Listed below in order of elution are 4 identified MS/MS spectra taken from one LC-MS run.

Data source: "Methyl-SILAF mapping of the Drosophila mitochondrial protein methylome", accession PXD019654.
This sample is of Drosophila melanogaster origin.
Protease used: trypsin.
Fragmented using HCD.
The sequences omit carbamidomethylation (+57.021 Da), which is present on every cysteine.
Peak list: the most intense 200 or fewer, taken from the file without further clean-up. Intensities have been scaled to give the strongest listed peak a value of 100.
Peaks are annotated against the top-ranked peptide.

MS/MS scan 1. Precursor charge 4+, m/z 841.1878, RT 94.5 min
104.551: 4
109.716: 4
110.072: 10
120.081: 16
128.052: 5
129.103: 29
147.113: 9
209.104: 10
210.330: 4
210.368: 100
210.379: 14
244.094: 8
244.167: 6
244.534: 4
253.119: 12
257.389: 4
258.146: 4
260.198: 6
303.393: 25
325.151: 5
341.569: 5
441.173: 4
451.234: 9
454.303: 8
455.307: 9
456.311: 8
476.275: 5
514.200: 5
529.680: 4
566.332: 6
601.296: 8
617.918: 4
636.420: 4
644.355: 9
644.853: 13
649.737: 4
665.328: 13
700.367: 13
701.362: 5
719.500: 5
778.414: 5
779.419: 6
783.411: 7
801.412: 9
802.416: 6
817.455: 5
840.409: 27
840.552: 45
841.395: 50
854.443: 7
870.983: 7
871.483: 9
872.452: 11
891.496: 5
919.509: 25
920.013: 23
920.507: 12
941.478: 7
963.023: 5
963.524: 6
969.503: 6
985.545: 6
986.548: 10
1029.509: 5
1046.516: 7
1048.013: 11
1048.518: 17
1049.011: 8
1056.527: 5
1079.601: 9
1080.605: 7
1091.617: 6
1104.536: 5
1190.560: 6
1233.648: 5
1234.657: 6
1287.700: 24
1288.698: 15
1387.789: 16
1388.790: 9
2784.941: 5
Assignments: 129.10 = y1-H2O | 919.51 = y17^2+ | 920.01 = y17^2+ M+1 | 1387.79 = y12 | 700.37 = b7 | 920.51 = y17^2+ M+2 | 872.45 = b9 | 451.23 = PPAGQ internal | 1388.79 = y12 M+1 | 147.11 = y1 | 801.41 = b8 | 871.48 = y16^2+ M+1 | 601.30 = b6 | 941.48 = b10-H2O | 870.98 = y16^2+ | 854.44 = b9-H2O | 1046.52 = b11 | 260.20 = y2 | 802.42 = b8 M+1 | 963.52 = y18^2+ M+1 | 1190.56 = b13 | 963.02 = y18^2+ | 258.15 = SAV internal
Proposed sequence: KADQSAVTASSGSGTSSPPAGQPPLKDSDYIVLK as its M+2 isotope (high, 90%)
Chemical formula: C144H235N39O53 | Protein match: Cytochrome c oxidase assembly factor 7 homolog (Coa7, Q9W5N0) | Organism: Drosophila melanogaster

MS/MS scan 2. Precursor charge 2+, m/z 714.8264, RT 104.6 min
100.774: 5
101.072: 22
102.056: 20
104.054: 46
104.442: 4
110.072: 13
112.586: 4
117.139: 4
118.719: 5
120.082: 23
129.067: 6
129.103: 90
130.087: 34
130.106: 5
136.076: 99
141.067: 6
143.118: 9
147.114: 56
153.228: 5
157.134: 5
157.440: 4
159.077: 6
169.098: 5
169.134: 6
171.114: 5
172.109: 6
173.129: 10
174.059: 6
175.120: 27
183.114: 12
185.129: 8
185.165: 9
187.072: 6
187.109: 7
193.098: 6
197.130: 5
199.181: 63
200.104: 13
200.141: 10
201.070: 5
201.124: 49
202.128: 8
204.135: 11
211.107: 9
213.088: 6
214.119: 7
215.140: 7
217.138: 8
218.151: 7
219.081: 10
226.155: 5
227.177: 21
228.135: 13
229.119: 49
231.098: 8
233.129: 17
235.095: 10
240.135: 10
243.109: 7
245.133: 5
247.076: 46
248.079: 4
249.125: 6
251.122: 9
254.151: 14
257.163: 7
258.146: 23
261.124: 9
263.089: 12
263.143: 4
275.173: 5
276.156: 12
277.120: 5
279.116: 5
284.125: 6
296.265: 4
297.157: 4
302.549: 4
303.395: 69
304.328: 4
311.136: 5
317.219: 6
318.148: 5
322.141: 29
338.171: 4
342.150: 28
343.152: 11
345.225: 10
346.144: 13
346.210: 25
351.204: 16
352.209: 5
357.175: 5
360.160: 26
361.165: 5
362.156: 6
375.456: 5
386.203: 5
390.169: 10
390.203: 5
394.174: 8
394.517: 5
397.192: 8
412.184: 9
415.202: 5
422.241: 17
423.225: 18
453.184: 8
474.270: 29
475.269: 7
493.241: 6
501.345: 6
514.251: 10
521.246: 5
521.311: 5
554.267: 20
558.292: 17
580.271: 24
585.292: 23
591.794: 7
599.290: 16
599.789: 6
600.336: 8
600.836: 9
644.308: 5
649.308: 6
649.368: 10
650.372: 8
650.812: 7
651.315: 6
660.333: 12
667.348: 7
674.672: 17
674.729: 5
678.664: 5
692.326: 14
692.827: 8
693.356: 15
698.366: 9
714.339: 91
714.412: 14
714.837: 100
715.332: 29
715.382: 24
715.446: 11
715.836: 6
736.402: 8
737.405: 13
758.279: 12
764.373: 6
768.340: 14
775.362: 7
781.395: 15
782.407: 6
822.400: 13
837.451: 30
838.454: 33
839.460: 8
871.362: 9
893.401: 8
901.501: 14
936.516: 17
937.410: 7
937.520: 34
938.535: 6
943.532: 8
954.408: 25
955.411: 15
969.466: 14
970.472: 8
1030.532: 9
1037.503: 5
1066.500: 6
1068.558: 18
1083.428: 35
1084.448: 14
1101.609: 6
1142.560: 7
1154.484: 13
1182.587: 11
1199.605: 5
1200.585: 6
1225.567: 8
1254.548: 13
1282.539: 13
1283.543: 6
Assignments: 129.10 = y1-H2O | 147.11 = y1 | 104.05 = imm. M | 247.08 = b2 | 130.09 = y1-NH3 | 346.21 = y3 | 258.15 = y2-NH3 | 120.08 = imm. F | 101.07 = imm. Q | 558.29 = y5 | 969.47 = y8 | 822.40 = y7 | 1254.55 = a11 | 1154.48 = b10 | 1282.54 = b11 | 346.14 = b3 | 758.28 = b6 | 1182.59 = y10 | 219.08 = a2 | 871.36 = b7 | 412.18 = FE(na)I internal | 970.47 = y8 M+1 | 394.17 = FE(na)I-H2O internal | 591.79 = y10^2+ | 257.16 = y2-H2O | 284.13 = PDA internal | 649.31 = y11^2+ | 1283.54 = b11 M+1 | 1066.50 = y9-NH3 | 275.17 = y2 | 130.11 = y1-H2O M+1 | 318.15 = a3 | 248.08 = b2 M+1
Proposed sequence: MDVNFEIPDAQK and a sodium ion in place of a proton (+21.982 Da), position not fixed by the fragments (high, 90%)
Protein match: Succinate--CoA ligase [ADP-forming] subunit beta, mitochondrial (ScsbetaA, Q95U38) | Organism: Drosophila melanogaster

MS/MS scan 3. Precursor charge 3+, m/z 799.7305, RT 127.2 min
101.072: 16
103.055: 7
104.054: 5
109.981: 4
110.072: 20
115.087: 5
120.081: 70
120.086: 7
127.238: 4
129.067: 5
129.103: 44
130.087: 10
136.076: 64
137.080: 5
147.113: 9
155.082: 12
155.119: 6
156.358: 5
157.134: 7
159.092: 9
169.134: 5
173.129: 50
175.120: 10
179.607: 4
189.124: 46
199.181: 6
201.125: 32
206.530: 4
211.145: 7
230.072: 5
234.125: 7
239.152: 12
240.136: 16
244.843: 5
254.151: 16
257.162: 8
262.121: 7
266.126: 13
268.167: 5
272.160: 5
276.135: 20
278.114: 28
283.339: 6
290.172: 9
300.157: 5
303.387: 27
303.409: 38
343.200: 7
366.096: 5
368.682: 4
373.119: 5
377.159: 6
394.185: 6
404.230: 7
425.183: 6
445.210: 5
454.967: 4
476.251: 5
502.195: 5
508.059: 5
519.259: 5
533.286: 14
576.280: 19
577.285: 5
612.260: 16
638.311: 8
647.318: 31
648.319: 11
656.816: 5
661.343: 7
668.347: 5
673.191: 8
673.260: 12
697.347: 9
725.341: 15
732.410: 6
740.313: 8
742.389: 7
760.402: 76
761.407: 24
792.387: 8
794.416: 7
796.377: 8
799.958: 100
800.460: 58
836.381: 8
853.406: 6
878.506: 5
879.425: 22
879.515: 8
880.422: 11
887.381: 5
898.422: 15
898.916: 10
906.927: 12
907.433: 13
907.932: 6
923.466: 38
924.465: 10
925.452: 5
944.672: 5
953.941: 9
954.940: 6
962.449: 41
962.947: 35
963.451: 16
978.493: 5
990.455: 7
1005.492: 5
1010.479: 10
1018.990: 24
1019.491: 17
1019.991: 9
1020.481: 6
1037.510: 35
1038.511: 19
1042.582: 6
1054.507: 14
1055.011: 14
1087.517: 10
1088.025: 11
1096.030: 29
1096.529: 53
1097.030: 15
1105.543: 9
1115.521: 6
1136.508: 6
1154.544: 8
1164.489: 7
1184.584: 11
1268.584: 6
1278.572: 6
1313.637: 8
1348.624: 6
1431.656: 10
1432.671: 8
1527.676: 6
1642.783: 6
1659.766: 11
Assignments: 760.40 = b7 | 120.08 = imm. F | 136.08 = imm. Y | 1096.53 = b19-NH3^2+ | 173.13 = TV-CO internal | 189.12 = y2 | 962.45 = b16^2+ | 923.47 = b8 | 962.95 = b16^2+ M+1 | 1037.51 = b9 | 201.13 = TV internal | 647.32 = b6 | 1096.03 = b19-H2O^2+ | 278.11 = YN internal | 1018.99 = b17^2+ | 761.41 = b7 M+1 | 110.07 = imm. H | 276.14 = QF internal | 1038.51 = b9 M+1 | 576.28 = b5 | 1019.49 = b17^2+ M+1 | 240.14 = b2-NH3 | 101.07 = imm. Q | 963.45 = b16^2+ M+2 | 1097.03 = b19-NH3^2+ M+1 | 898.42 = b15^2+ | 1055.01 = b18^2+ M+1 | 1054.51 = b18^2+ | 266.13 = QH internal | 239.15 = b2-H2O | 1184.58 = b10 | 648.32 = b6 M+1 | 898.92 = b15^2+ M+1 | 924.47 = b8 M+1 | 1010.48 = b17-NH3^2+ | 1019.99 = b17^2+ M+2 | 953.94 = b16-NH3^2+ | 290.17 = y3 | 257.16 = b2 | 234.13 = NF-CO internal | 262.12 = NF internal | 404.23 = b3 | 343.20 = y4-H2O | 742.39 = b7-H2O | 732.41 = a7 | 425.18 = YNF internal | 394.19 = QHQ internal | 137.08 = imm. Y M+1 | 519.26 = b9^2+ | 300.16 = DAI internal | 577.29 = b5 M+1 | 272.16 = y3-H2O | 104.05 = imm. M
Proposed sequence: KQFGDAIYNFQSMQHQIATVA (very high, 99%)
Chemical formula: C107H161N29O32S

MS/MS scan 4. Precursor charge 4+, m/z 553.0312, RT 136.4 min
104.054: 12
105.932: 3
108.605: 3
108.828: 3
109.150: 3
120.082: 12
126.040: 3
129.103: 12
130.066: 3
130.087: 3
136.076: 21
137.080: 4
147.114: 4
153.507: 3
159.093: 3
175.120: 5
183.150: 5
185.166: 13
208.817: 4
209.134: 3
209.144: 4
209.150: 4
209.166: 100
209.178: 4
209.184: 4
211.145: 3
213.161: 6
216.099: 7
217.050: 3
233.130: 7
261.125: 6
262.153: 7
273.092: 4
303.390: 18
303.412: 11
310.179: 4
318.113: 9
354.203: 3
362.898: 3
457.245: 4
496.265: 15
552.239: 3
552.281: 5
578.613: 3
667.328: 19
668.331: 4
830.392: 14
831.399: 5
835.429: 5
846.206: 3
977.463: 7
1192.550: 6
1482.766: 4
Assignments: 136.08 = imm. Y | 667.33 = y6 | 496.27 = y4 | 830.39 = y7 | 185.17 = a2 | 120.08 = imm. F | 104.05 = imm. M | 318.11 = DAM internal | 977.46 = y8 | 262.15 = y2 | 213.16 = b2 | 1192.55 = y10 | 831.40 = y7 M+1 | 175.12 = y1 | 310.18 = b3-H2O | 668.33 = y6 M+1 | 137.08 = imm. Y M+1
Proposed sequence: VLDAMLPYLTNFYGNPHSR as its M+1 isotope (high, 90%)
Chemical formula: C101H150N26O28S | Protein match: Cysteine desulfurase, mitochondrial (Nfs1, Q9VKD3) | Organism: Drosophila melanogaster